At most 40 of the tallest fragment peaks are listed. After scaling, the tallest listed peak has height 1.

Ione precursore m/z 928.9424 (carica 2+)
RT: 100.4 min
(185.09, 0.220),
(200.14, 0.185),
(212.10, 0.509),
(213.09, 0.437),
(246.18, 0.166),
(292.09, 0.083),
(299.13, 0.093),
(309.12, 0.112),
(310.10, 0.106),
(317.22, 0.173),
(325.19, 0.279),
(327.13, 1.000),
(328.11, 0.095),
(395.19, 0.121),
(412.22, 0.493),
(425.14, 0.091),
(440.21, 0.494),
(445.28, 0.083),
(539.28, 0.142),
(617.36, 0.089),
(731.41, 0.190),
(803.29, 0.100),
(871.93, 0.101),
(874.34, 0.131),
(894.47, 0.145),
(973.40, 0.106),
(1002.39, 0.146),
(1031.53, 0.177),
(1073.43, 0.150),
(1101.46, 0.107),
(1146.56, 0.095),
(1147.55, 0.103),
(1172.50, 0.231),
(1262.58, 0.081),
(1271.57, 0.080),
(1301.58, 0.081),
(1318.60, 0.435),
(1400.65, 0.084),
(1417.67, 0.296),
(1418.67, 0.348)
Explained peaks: 246.18 -> y2 | 317.22 -> y3 | 445.28 -> y4 | 617.36 -> y6 | 731.41 -> y7 | 894.47 -> y8 | 1031.53 -> y9 | 1146.56 -> y10 | 1318.60 -> y12 | 1417.67 -> y13 | 213.09 -> b2 | 327.13 -> b3 | 440.21 -> b4 | 539.28 -> b5 | 1301.58 -> y12-NH3 | 1400.65 -> y13-NH3 | 309.12 -> b3-H2O | 310.10 -> b3-NH3 | 185.09 -> a2 | 299.13 -> a3 | 412.22 -> a4 | 212.10 -> int. PN | 325.19 -> int. PNI | 425.14 -> int. GDDH | 1147.55 -> y10 isotope | 1418.67 -> y13 isotope
Sequences that fit:
#1 DPNIVGDDHYNTAQAVK [99%]
Elemental formula: C79H121N23O29
Theoretical neutral mass: 1855.8701 Da
Share of listed intensity explained: 79%
Species: Chlorobaculum tepidum
Measured neutral mass: 1855.870 Da
Termini: one end was not made by the enzyme

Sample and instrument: The sample derives from Chlorobaculum tepidum TLS. Recorded for this sample: material: whole cell lysate; time: 40 hours post incubation. Proteins were proteolysed with trypsin. The method of fragmentation was HCD.